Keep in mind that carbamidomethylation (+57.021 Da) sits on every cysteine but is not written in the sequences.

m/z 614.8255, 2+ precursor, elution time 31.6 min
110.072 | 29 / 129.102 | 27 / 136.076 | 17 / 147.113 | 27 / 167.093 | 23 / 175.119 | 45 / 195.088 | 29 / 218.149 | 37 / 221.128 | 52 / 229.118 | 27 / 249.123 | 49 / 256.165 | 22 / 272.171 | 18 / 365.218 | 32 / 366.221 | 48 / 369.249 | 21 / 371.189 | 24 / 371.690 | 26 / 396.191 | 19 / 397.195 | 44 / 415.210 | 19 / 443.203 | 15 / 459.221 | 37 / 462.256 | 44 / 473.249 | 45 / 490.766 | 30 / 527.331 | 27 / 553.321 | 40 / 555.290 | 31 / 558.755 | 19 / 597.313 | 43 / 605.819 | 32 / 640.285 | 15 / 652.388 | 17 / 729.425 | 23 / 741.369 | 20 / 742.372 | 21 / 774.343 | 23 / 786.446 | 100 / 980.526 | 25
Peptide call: TFGHGTTPAAIR, 0.99
Modified residues: none | Molecular formula: C54H85N17O16 | Precursor error: +0.3 ppm | Matched intensity: 51% | Bond coverage: 6 of 11 | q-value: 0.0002 | Taxon: Phaffia rhodozyma | Observed mass: 1227.636 Da
Annotation: {"imm H": 110.072, "internal GH-CO": 167.093, "y_1": 175.119, "internal GH": 195.088, "a_2": 221.128, "b_2": 249.123, "internal AAI": 256.165, "y_7++": 365.218, "a_4": 415.210, "b_4": 443.203, "y_9++": 462.256, "y_10++": 490.766, "y_5": 527.331, "y_11-H2O++": 555.290, "precursor-H2O++": 605.819, "y_7": 729.425, "y_8": 786.446, "y_10": 980.526}

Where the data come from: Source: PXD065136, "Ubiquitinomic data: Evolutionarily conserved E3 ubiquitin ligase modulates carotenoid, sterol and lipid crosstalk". Origin (species): Phaffia rhodozyma. The study asks how the E3 ubiquitin ligase PTR1 regulates carotenoid, sterol and lipid metabolism in the astaxanthin-producing yeast Xanthophyllomyces dendrorhous. Ubiquitinated peptides from wild-type strain CBS 6938 cells were compared with those from a PTR1-disrupted mutant. Sample conditions: strain: CBS 6938; genotype: wild type; material: cells; time: 12 h culture; extract: K-ε-GG ubiquitin remnant peptide enrichment. Enzymatic digestion was performed using trypsin. MS instrument: Q Exactive HF-X | fragmentation: HCD.